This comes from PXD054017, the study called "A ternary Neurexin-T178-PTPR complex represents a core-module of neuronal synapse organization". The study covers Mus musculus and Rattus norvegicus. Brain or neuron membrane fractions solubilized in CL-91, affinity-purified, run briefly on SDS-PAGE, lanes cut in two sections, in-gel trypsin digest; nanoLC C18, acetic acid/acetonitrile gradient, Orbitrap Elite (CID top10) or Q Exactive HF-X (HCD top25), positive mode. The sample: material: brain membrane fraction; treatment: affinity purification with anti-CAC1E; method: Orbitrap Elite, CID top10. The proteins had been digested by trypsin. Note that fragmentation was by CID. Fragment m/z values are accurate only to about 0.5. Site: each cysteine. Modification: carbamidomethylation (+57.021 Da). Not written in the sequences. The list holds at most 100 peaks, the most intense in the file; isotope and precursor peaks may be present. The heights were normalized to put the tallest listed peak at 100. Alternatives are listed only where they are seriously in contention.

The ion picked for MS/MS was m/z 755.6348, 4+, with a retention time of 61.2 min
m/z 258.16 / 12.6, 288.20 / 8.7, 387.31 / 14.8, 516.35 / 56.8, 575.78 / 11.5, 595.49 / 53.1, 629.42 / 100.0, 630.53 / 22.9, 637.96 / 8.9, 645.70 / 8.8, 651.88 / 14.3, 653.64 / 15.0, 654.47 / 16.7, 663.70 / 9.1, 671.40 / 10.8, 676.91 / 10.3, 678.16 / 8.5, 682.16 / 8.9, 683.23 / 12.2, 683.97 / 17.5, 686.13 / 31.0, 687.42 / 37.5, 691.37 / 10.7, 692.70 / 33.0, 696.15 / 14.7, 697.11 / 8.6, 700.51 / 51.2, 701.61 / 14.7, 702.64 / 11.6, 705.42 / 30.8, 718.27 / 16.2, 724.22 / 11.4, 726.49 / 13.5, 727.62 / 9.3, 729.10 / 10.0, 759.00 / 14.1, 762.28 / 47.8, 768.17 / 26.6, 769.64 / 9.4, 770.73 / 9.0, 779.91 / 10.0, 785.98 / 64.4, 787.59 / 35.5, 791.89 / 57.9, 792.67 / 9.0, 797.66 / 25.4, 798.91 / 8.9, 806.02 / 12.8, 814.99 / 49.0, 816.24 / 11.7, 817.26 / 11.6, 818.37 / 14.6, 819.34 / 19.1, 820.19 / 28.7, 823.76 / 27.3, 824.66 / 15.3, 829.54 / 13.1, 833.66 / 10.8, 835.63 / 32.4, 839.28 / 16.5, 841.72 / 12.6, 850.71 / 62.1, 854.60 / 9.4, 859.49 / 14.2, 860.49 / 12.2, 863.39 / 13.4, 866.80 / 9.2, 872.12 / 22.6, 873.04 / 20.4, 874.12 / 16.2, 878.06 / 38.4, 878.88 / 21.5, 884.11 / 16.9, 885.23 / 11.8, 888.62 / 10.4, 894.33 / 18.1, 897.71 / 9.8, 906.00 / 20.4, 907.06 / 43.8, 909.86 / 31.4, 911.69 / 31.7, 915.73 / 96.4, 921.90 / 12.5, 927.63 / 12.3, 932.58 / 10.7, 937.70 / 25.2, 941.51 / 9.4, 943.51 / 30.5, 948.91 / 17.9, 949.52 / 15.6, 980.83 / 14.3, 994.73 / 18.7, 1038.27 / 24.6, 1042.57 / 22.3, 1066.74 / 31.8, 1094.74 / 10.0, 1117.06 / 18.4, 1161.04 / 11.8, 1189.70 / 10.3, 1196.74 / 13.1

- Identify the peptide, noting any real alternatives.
  AWIDKAEEVM[Oxidation]LAEENKNSGTSALEVLR, probability 0.99

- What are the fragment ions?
  y2 at 288.20, y3 at 387.31, y4 at 516.35, y5 at 629.42, y6 at 700.51, y7 at 787.59, y8 at 888.62, y16(2+) at 859.49, b2 at 258.16, b8 at 943.51, b9 at 1042.57, b10 at 1189.70, b10(2+) at 595.49, b11(2+) at 651.88, b12(2+) at 687.42, b16(2+) at 937.70, b17(2+) at 994.73, b18(2+) at 1038.27, b18(3+) at 692.70, b19(2+) at 1066.74, b20(2+) at 1117.06, b23(3+) at 835.63, b25(3+) at 911.69, y5 iso1 at 630.53, y6 iso1 at 701.61